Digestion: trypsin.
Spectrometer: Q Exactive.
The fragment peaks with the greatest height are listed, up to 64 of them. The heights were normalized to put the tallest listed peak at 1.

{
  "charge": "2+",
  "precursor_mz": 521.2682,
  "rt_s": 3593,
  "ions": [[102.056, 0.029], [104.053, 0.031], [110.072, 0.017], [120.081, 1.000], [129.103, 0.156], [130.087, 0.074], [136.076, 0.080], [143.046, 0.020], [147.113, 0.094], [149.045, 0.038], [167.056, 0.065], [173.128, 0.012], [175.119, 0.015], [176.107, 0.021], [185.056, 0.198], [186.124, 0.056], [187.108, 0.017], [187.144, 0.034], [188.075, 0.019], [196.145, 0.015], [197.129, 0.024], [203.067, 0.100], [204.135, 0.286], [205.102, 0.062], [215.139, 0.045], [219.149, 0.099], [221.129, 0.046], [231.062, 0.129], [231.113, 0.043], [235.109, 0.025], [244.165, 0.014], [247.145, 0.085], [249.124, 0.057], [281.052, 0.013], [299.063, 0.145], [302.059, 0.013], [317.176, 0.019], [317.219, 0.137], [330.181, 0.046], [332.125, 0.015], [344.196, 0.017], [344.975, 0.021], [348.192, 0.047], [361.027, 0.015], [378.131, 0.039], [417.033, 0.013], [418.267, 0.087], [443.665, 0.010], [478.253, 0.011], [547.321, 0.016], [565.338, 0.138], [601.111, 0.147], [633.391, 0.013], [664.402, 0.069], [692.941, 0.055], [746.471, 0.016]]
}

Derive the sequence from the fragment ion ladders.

Precursor neutral mass is 1040.522 Da (m/z 521.2682, charge state 2+).

y ions read from the C-terminal end; the starting point is water plus a proton (19.018):
y1 147.113: +128.095 = K
y2 204.135: +57.022 = G
y3 317.219: +113.084 = L/I
y4 418.267: +101.048 = T
y5 565.338: +147.071 = F
y6 664.402: +99.064 = V
What remains between the final y ion and the whole peptide (MH+)? 377.13 = unidentified residues

b-ion ladder, read starting at the N-terminus, from a single proton (1.007):
b2 231.062: +230.055 = perhaps D + D
b3 378.131: +147.069 = F

Putting the steps together: {230.055}FVFTLGK. This is not a full sequence. Each L may be isoleucine.

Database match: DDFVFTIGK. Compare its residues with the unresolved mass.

The gap of 230.055 is DD, calculated 230.054.
Peptide mass: 1040.518 Da (calculated).

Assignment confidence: confident, 99%
Peaks accounted for: imm(F) at 120.081; y1-H2O at 129.103; y1-NH3 at 130.087; y1 at 147.113; y2-H2O at 186.124; y2-NH3 at 187.108; internal TI-CO at 187.144; internal TI-H2O at 197.129; a2 at 203.067; y2 at 204.135; internal TI at 215.139; internal FV-CO at 219.149; internal FT-CO at 221.129; b2 at 231.062; internal FT-H2O at 231.113; internal FV at 247.145; internal FT at 249.124; y3 at 317.219; internal VFT-H2O at 330.181; internal VFT at 348.192; b3 at 378.131; y4 at 418.267; y5-H2O at 547.321; y5 at 565.338; y6 at 664.402